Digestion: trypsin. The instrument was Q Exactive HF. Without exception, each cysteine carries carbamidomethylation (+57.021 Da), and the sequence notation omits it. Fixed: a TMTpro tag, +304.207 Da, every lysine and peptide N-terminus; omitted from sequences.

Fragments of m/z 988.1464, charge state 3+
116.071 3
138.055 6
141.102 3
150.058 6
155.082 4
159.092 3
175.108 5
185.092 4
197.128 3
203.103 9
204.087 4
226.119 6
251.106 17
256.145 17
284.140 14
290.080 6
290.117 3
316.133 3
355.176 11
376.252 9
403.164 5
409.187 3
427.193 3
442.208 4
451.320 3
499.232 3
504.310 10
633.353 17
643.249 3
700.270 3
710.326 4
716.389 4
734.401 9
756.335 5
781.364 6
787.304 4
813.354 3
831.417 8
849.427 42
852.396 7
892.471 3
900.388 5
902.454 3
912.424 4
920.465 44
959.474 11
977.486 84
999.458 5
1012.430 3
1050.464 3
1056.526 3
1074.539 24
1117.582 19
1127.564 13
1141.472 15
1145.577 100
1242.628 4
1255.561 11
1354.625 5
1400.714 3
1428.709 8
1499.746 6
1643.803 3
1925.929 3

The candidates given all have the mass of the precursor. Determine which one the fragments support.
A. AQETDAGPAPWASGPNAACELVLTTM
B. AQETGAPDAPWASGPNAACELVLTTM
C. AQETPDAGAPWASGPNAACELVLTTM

Pick A, AQETDAGPAPWASGPNAACELVLTTM. Matched b and y ions: 16 for A, 13 for B and 13 for C.

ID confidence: 99%
Peak identities: 150.058 -> y1 | 155.082 -> internal GP | 159.092 -> immonium W | 175.108 -> internal TT-CO | 185.092 -> internal TT-H2O | 203.103 -> internal TT | 226.119 -> internal AGP | 251.106 -> y2 | 256.145 -> internal PW-CO | 284.140 -> internal PW | 290.080 -> internal CE | 355.176 -> internal APW | 376.252 -> b1 | 403.164 -> internal CEL | 442.208 -> internal PWAS | 499.232 -> internal PWASG | 504.310 -> b2 | 633.353 -> b3 | 643.249 -> internal PNAACE | 716.389 -> b4-H2O | 734.401 -> b4 | 831.417 -> b5-H2O | 849.427 -> b5 | 892.471 -> a6 | 902.454 -> b6-H2O | 920.465 -> b6 | 959.474 -> b7-H2O | 977.486 -> b7 | 1056.526 -> b8-H2O | 1074.539 -> b8 | 1117.582 -> a9 | 1127.564 -> b9-H2O | 1145.577 -> b9 | 1242.628 -> b10 | 1400.714 -> a11 | 1428.709 -> b11 | 1499.746 -> b12 | 1643.803 -> b14 | 1925.929 -> b17